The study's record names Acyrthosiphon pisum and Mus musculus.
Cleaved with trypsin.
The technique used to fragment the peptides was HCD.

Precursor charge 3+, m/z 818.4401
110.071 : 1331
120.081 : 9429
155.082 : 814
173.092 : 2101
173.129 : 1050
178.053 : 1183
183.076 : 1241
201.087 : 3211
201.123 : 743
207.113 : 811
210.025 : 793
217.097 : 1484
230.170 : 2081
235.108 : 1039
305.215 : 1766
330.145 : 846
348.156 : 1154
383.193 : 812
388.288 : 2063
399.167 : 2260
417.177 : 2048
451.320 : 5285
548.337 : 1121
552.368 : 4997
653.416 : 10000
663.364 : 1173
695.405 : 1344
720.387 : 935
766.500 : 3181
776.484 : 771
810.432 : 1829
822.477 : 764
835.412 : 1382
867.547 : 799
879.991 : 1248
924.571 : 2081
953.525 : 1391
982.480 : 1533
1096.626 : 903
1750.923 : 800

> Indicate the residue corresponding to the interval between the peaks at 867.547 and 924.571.
The separation is 57.024, consistent with glycine (G) at residue mass 57.021.

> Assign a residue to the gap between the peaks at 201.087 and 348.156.
Gap: 147.069 | Match: phenylalanine (F) | Residue mass: 147.068

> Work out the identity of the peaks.
imm. F = 120.081, a2 = 173.092, internal SL-CO = 173.129, b2-H2O = 183.076, b2 = 201.087, internal SL = 201.123, internal FS-CO = 207.113, internal FS-H2O = 217.097, internal FS = 235.108, cleaved tag = 305.215, b3-H2O = 330.145, b3 = 348.156, b4-H2O = 417.177, y1 = 451.320, internal DK(tmtpro) = 548.337, y2 = 552.368, y3 = 653.416, internal DK(tmtpro)D = 663.364, internal FDK(tmtpro) = 695.405, internal DK(tmtpro)DG = 720.387, y4 = 766.500, internal FDK(tmtpro)D = 810.432, y10^2 = 822.477, b13-H2O^2 = 835.412, y5 = 867.547, y11^2 = 879.991, y6 = 924.571, y12^2 = 953.525, y8 = 1096.626

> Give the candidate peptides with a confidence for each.
* EAFSLFDK(tmtpro)DGDGTITTK(tmtpro) 0.99

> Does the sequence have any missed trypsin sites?
n = 1; after K8.

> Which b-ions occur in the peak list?
b2 and b3.

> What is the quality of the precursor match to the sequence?
Error in ppm: +0.1 (calculated m/z 818.4400).

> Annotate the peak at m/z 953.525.
m/z 953.525 is labelled y12^2, which refers to the last 12 residues (FDKDGDGTITTK), charge 2+.